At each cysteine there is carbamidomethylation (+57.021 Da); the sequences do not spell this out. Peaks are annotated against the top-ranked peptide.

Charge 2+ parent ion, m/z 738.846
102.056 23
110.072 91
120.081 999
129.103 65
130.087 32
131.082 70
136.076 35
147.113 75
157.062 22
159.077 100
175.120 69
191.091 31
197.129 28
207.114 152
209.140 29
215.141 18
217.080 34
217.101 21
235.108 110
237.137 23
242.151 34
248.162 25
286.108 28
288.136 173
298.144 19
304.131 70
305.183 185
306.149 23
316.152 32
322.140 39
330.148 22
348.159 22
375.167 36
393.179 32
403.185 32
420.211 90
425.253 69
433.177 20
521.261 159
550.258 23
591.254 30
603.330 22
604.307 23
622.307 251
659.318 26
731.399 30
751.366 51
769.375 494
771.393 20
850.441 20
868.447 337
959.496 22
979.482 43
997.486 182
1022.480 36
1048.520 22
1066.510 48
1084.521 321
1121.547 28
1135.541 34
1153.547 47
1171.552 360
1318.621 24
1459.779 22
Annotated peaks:
120.081: imm(F)
769.375: y7+
1171.552: y11+
868.447: y8+
1084.521: y10+
622.307: y6+
305.183: y3+
997.486: y9+
288.136: b3-H2O+
521.261: y5+
207.114: internal-SF-CO
235.108: internal-SF
159.077: b2+
420.211: y4+
147.113: y1+
131.082: a2+
304.131: internal-SFS-H2O
129.103: y1-H2O+
751.366: y7-H2O+
1066.510: y10-H2O+
1153.547: y11-H2O+
979.482: y9-H2O+
322.140: internal-SFS
375.167: b4-H2O+
316.152: internal-SEV
393.179: b4+
403.185: y4-NH3+
130.087: y1-NH3+
248.162: y2+
1318.621: y12+
306.149: b3+
102.056: imm(E)
850.441: y8-H2O+
298.144: internal-SEV-H2O
Top candidate: ASFSSEVFTTDGTK, very strong
Modifications: none
Elemental formula: C64H97N15O25
Calculated monoisotopic mass: 1475.6780 Da
Intensity explained: 84%
Cleavages seen: 12 of 13
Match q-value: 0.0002
Protein match: Low molecular weight protein antigen 6 PH domain-containing protein (SRIMR7_14790, A0ABY3YZZ1)
Location: 100-113
Protein's organism: Streptomyces rimosus
Observed mass: 1475.677 Da
Residues the ladder does not order: A1-S2

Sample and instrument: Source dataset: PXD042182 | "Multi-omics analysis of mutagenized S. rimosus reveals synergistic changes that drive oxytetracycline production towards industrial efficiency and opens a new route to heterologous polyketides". Sample: Streptomyces rimosus subsp. rimosus. Conditions of this sample: material: cells. Digestion: trypsin. MS instrument: Q Exactive HF. Note that fragments of known charge are reported as if singly charged.